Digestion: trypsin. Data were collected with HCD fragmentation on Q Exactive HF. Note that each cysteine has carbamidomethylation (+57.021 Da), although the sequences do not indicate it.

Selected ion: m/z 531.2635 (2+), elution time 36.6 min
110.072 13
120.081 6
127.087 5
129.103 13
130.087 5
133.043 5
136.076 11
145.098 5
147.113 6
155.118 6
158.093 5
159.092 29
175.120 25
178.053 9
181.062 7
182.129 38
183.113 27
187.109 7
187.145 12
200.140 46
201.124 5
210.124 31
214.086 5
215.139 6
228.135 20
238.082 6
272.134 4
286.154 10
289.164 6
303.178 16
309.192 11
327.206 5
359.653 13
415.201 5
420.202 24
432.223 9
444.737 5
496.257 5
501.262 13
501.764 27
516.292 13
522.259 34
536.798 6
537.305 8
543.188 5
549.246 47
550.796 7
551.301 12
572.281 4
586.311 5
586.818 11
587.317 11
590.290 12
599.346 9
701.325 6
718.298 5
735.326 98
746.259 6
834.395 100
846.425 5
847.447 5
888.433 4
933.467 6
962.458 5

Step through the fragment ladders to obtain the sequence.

With a charge of 2+, the precursor at m/z 531.2635 amounts to 1060.512 Da as a neutral molecule.

Take water plus a proton (19.018) as the start and read the y series from the C-terminus:
y1 175.120: +156.102 = R
y2 289.164: +114.044 = N
y3 420.202: +131.038 = M
y4 549.246: +129.044 = E
y5 735.326: +186.080 = W
y6 834.395: +99.069 = V
y7 933.467: +99.072 = V
From the final y ion to the full peptide (MH+): 128.05 = Q

b series, N-terminal end first, starting from the mass of a proton (1.007):
b2 228.135: +227.128 = maybe A + R, or L/I + N, or Q + V; order not shown
b3 327.206: +99.071 = V

Peptide match QVVWEMNR; calc. mass 1060.512 Da.

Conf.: 0.99
Matched peaks: [(158.093, "y(1)-NH3"), (159.092, "immonium W"), (175.120, "y(1)"), (200.140, "a(2)"), (210.124, "b(2)-H2O"), (228.135, "b(2)"), (272.134, "y(2)-NH3"), (286.154, "VW internal"), (289.164, "y(2)"), (309.192, "b(3)-H2O"), (327.206, "b(3)"), (359.653, "y(5)-NH3++"), (415.201, "VWE internal"), (420.202, "y(3)"), (496.257, "b(4)-NH3"), (522.259, "precursor-H2O++"), (549.246, "y(4)"), (718.298, "y(5)-NH3"), (735.326, "y(5)"), (834.395, "y(6)"), (933.467, "y(7)")]